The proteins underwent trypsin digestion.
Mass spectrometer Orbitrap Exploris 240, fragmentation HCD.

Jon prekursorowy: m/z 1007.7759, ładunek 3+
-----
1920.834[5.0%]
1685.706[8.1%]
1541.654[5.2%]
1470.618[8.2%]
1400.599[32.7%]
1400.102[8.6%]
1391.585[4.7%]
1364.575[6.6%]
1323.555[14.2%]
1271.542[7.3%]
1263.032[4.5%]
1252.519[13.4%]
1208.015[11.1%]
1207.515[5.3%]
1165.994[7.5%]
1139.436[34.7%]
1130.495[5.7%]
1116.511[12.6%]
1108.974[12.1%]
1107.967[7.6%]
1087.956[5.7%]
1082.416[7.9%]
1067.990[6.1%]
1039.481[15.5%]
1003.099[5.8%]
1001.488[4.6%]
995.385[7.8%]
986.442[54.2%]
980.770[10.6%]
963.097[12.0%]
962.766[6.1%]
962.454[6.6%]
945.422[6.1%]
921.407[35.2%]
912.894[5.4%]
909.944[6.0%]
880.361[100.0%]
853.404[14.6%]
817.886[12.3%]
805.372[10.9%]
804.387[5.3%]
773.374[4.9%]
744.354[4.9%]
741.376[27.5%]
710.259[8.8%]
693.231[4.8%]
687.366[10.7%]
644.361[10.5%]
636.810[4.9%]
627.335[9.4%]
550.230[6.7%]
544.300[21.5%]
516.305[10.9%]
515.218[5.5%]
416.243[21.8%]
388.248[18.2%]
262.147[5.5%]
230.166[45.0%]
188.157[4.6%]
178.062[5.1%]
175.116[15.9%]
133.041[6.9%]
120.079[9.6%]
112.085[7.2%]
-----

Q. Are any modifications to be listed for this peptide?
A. Yes, it bears a TMT 6/10/11-plex tag on the N-terminus, oxidation on M3, carbamidomethylation on C20 and carbamidomethylation on C21.

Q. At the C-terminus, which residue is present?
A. Arginine (R)

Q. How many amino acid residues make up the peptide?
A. Its length is 24 residues.

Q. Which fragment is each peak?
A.
ion	m/z
y1 +R	175.116
y2 +S	262.147
y4 +C[Carbamidomethyl]Q	550.230
y5 +C[Carbamidomethyl]	710.259
y7 +GL	880.361
y8 +D	995.385
y9 +S	1082.416
y10 +G	1139.436
y11 +I	1252.519
y12 +A	1323.555
y13 +F	1470.618
y14 +A	1541.654
y16 +GS	1685.706
y17^2+ +R	921.407
y20^2+ +PYD	1108.974
y21^2+ +N	1165.994
b1 +[TMT6plex]-W	416.243
b2 +Q	544.300
b4 +M[Oxidation]N	805.372
y5-NH3	693.231
y17-NH3^2+	912.894
b3-CH4SO	627.335
b4-CH4SO	741.376
b6-CH4SO	1001.488
b7-CH4SO	1116.511
a1	388.248
a2	516.305
prec-CH4SO^3+	986.442
imm R-NH3	112.085
imm F	120.079
imm C(cam)	133.041
tag ion	230.166

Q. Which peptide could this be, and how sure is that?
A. [TMT6plex]-WQM[Oxidation]NPYDRGSAFAIGSDGLC[Carbamidomethyl]C[Carbamidomethyl]QSR 99%

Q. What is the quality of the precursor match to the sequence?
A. The calculated m/z equals 1007.7916; accordingly, the error equals -15.6 ppm.

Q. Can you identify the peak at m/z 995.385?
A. The ion at m/z 995.385 is y8, corresponding to the last 8 residues (DGLCCQSR), charge 1+.

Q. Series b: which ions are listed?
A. b1, b2 and b4.

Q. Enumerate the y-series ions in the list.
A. y1, y2, y4, y5, y7, y8, y9, y10, y11, y12, y13, y14, y16, y17, y20 and y21.